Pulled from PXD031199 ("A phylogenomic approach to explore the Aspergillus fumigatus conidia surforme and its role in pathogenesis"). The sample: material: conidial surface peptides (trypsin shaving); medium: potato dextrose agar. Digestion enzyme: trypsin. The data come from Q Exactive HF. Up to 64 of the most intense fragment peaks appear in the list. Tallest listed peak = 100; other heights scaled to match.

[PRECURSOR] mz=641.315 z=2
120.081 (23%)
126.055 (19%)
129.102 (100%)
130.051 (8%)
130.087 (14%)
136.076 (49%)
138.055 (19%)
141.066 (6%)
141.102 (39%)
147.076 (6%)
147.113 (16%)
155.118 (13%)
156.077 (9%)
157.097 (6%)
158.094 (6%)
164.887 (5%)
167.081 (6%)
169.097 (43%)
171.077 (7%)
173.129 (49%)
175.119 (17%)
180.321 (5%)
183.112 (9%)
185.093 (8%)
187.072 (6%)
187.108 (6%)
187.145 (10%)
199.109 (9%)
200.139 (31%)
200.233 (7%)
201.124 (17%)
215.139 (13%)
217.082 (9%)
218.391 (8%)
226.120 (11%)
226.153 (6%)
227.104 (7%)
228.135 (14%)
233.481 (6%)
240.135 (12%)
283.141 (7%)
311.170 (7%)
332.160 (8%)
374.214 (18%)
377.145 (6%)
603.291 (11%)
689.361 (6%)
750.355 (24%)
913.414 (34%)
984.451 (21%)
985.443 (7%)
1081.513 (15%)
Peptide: TVPAYFNDAQR (secure)
Calculated monoisotopic mass: 1280.6149 Da; Matched intensity: 38%; Precursor neutral mass: 1280.615 Da; Order not shown by the fragments: T1-V2, N7-D8, A9-Q10
Assigned peaks: 173.13 -> a2, 136.08 -> imm. Y, 913.41 -> y7, 750.36 -> y6, 120.08 -> imm. F, 984.45 -> y8, 374.21 -> y3, 201.12 -> b2, 175.12 -> y1, 1081.51 -> y9, 603.29 -> y5, 183.11 -> b2-H2O, 332.16 -> int PAY, 377.15 -> int FND, 158.09 -> y1-NH3